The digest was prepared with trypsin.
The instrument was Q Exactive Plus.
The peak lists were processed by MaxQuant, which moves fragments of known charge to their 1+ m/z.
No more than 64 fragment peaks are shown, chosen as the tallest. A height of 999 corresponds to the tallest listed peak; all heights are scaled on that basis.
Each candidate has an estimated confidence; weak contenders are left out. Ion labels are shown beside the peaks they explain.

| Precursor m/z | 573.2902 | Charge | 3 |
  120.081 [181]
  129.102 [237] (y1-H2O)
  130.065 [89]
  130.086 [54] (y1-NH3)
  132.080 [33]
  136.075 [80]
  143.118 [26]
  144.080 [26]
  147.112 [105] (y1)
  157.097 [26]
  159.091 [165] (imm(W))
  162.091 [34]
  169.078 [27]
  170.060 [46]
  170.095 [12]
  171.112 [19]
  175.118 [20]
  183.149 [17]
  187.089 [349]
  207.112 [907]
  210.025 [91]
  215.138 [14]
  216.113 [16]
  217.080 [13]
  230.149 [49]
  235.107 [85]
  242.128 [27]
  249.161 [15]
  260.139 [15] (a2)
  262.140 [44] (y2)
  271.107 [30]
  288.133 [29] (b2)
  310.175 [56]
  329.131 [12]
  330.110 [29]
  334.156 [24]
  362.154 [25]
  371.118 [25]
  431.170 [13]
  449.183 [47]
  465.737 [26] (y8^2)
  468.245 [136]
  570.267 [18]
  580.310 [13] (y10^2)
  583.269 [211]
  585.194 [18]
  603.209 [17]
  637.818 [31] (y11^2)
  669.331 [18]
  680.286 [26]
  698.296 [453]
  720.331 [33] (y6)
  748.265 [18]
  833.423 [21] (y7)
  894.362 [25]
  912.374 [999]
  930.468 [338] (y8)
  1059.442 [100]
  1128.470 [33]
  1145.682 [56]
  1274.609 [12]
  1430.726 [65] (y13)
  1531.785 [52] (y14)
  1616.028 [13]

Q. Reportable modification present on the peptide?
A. Affirmative: carbamidomethylation on C10.

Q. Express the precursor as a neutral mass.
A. 1716.849 Da [(m/z − 1.00728) × 3].

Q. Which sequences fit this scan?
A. WTGVDTKPLC[+57.0215]AQVDK
Posterior probability: 99%

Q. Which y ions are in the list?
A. y1, y2, y6, y7, y8, y10, y11, y13 and y14.